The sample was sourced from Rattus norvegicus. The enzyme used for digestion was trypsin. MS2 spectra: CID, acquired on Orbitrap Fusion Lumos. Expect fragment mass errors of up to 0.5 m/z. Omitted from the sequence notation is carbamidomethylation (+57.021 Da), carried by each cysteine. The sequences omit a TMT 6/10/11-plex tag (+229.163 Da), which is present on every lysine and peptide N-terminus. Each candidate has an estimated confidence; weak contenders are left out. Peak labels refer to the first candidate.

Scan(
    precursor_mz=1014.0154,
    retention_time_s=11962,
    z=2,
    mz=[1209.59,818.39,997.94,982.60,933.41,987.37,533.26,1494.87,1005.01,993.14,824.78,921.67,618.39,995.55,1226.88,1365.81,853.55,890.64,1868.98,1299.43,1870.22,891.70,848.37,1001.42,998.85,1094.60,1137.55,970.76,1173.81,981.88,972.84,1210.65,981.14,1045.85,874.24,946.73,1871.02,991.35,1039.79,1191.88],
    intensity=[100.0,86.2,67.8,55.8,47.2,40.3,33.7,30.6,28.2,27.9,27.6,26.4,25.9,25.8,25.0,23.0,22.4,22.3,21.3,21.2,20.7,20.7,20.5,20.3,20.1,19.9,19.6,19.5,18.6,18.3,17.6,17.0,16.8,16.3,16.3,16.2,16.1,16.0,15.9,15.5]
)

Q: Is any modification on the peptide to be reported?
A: No, there is none to report.

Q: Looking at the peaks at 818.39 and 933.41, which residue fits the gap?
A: Observed 115.02, residue mass 115.03, matched to aspartate (D).

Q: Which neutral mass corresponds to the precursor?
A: With 1.00728 as the proton mass, (m/z − 1.00728) × 2 = 2026.016 Da.

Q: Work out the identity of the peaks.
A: 618.39: y3, 818.39: y5, 933.41: y6, 1365.81: y9, 1494.87: y10, 533.26: b3, 848.37: b5, 995.55: b6, 1094.60: b7, 1209.59: b8, 1005.01: precursor-H2O(2+), 1210.65: b8 M+1

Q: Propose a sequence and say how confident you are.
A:
1) MGDEWFVDSLNQK: very strong, 99%